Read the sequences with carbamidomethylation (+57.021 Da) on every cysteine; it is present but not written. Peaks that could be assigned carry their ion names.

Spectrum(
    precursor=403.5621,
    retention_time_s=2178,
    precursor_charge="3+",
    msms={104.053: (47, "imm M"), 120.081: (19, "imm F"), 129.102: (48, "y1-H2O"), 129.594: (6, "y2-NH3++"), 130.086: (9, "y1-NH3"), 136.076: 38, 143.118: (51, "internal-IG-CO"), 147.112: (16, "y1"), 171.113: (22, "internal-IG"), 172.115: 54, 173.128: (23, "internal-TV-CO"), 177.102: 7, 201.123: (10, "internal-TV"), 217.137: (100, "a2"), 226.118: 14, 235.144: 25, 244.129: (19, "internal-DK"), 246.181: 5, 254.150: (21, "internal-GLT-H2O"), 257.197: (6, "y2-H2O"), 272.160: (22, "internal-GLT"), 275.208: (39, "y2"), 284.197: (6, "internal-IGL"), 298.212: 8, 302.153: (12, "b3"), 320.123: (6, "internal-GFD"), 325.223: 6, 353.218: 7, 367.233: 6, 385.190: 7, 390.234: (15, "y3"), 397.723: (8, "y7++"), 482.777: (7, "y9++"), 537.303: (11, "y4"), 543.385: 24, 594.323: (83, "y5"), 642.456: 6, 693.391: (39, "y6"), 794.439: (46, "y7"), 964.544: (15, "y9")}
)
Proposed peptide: MIGLTVGFDKK
Estimated confidence: near certain, 99%
Competing matches: none
Formula: C55H93N13O15S | Monoisotopic mass: 1207.6635 Da | Precursor error: +0.8 ppm | Explained intensity: 77% | Bond coverage: 9 of 10 | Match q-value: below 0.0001 | Precursor neutral mass: 1207.664 Da

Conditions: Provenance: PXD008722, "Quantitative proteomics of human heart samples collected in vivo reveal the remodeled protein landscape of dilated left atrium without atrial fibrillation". Origin (species): Homo sapiens. Conditions of this sample: material: right atrium biopsy; clinical group: mitral valve regurgitation; fraction: 6. The protein sample was treated with trypsin for digestion. Spectra were recorded on Q Exactive using HCD fragmentation.